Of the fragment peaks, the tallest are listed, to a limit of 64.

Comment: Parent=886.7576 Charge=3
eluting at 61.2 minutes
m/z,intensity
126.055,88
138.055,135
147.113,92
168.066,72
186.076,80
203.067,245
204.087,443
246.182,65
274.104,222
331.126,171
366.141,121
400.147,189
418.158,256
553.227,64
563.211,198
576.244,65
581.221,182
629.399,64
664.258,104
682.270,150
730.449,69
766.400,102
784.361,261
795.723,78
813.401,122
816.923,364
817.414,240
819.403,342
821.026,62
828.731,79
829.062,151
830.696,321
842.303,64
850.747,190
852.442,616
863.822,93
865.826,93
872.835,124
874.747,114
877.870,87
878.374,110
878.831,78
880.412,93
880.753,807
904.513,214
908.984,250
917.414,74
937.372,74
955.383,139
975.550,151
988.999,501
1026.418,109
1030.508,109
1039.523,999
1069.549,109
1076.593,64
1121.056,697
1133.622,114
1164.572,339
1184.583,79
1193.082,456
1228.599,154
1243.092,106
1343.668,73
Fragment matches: 147.113 = y1, 203.067 = b2, 246.182 = y2, 274.104 = b3, 331.126 = b4, 400.147 = b5-H2O, 418.158 = b5, 553.227 = a6, 563.211 = b6-H2O, 581.221 = b6, 629.399 = y6, 664.258 = b7-H2O, 682.270 = b7, 730.449 = y7, 766.400 = y15^2, 795.723 = y23^3, 816.923 = y16^2, 819.403 = y24^3, 842.303 = b8, 852.442 = y17^2, 877.870 = b17^2, 878.374 = b17^2 isotope, 880.753 = precursor-H2O^3, 904.513 = y9, 908.984 = y18^2, 937.372 = b9-H2O, 955.383 = b9, 975.550 = y10, 988.999 = y19^2, 1026.418 = b10, 1039.523 = y20^2, 1076.593 = y11, 1121.056 = y21^2, 1133.622 = y12, 1164.572 = y22^2, 1193.082 = y23^2, 1228.599 = y24^2
Likeliest peptide: SDAGSYTC(cam)IATNHFGTASSTGNLVVK (prob. 45%) / SDAGSYTC(cam)IATNHFGTASSTGNVIVK (prob. 45%)
Precursor neutral mass: 2657.251 Da

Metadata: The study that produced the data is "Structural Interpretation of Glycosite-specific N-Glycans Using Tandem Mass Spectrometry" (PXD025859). Sample details: organism: Mus musculus; material: brain; treatment: untreated; extract: MAX glycopeptide enrichment. The protein sample was treated with trypsin for digestion. Instrument and fragmentation method: Orbitrap Fusion Lumos, HCD.